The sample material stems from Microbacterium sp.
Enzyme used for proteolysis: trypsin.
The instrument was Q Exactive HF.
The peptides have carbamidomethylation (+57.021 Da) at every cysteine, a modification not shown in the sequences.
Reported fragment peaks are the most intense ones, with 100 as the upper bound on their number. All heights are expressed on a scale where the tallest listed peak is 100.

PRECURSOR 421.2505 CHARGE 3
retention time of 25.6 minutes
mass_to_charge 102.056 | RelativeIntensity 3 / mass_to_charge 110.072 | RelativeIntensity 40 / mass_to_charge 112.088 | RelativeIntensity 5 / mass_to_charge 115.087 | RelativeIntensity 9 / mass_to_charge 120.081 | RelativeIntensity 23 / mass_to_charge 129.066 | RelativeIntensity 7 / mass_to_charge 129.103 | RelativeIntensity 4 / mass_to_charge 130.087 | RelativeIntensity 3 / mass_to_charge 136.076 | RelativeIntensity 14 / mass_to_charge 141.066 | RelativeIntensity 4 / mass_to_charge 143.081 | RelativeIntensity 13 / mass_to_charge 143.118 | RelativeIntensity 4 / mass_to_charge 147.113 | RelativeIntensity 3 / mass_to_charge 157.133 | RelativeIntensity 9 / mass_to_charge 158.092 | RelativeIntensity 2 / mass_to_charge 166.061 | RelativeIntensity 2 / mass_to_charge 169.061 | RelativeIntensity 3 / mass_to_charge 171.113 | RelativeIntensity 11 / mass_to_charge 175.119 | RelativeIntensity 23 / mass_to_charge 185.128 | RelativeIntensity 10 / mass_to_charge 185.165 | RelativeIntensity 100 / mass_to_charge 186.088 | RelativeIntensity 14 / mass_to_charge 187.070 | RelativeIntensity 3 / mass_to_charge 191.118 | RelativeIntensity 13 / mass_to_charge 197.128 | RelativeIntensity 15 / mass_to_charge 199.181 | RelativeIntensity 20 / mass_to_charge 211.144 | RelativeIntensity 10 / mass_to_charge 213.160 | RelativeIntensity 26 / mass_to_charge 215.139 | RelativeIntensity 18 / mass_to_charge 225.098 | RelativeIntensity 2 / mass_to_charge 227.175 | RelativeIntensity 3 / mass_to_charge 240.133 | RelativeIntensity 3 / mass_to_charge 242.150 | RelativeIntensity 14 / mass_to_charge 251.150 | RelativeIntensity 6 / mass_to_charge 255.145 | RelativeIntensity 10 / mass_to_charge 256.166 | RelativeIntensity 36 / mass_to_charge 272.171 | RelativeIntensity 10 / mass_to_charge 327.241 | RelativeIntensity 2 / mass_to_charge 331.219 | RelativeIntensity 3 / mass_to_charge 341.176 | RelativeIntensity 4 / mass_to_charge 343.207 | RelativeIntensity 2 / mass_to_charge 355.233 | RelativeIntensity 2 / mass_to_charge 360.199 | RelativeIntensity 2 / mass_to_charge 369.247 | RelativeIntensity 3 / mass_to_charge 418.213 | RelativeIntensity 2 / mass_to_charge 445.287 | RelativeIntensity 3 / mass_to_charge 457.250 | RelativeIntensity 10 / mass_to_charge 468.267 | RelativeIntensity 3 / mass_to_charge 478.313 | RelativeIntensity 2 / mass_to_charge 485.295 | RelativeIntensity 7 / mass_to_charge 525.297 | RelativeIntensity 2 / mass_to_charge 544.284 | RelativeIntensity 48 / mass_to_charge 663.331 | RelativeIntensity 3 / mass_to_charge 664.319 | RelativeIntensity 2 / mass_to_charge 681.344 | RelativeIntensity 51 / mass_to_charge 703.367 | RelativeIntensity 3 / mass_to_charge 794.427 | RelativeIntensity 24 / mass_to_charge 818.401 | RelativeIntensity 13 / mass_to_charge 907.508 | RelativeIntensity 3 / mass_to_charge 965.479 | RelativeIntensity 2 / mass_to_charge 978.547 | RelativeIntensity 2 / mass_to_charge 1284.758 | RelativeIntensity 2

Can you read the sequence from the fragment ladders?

The precursor, m/z 421.2505 with charge state 3+, has neutral mass 1260.730 Da.

y series read C-terminus first; origin at water plus a proton (19.018):
y1 175.119: +156.101 = R
y2 272.171: +97.052 = P
y3 343.207: +71.036 = A
y4 457.250: +114.043 = N
y5 544.284: +87.034 = S
y6 681.344: +137.060 = H
y7 794.427: +113.083 = L/I
y8 907.508: +113.081 = L/I
y9 978.547: +71.039 = A
Taking the last y ion from MH+ leaves 283.19 = a gap (residues unknown)

b series, read from the N-terminus, starting from a proton (1.007):
b2 213.160: +212.153 = perhaps L/I + V (order unknown)
b4 355.233: +142.073 = a mass that would fit A + A

Given the precursor mass, the b ion at 213.160 and the y ion at 978.547 break bonds that are 71.04 apart: A

So far the sequence reads [gap 212.153]AALLHSNAPR, with masses in place of the unread parts. Mass does not tell L from I, so L stands for either.

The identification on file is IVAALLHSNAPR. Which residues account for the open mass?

The gap of 212.153 is IV, calculated 212.152.
The peptide's calculated mass is 1260.730 Da.

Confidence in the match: confident
Peak assignments:
110.072	Imm-H
112.088	Imm-R-NH3
115.087	internal AA-CO
143.081	internal AA
143.118	internal VA-CO
157.133	internal AL-CO
158.092	y1-NH3+
171.113	internal VA
175.119	y1+
185.128	internal AL
185.165	a2+
186.088	internal NA
199.181	internal LL-CO
213.160	b2+
225.098	internal HS
227.175	internal LL
242.150	internal VAA
251.150	internal LH
255.145	y2-NH3+
256.166	internal AAL
272.171	y2+
327.241	a4+
341.176	y6++
343.207	y3+
355.233	b4+
369.247	internal AALL
457.250	y4+
525.297	y10++
544.284	y5+
663.331	y6-H2O+
664.319	y6-NH3+
681.344	y6+
794.427	y7+
907.508	y8+
978.547	y9+